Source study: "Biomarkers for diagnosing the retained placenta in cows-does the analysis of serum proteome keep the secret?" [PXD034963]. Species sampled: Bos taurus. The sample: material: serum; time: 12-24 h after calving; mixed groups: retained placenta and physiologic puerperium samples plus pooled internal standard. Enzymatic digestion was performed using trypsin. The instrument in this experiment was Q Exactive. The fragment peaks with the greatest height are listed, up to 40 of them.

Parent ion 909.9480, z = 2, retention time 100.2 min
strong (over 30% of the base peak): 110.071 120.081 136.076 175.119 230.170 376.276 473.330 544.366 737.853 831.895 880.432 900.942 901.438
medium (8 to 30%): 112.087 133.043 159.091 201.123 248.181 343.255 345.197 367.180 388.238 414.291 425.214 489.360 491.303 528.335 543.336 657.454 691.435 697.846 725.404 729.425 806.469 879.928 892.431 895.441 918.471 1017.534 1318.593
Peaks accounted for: none made
Best candidate: none found
Precursor neutral mass: 1817.881 Da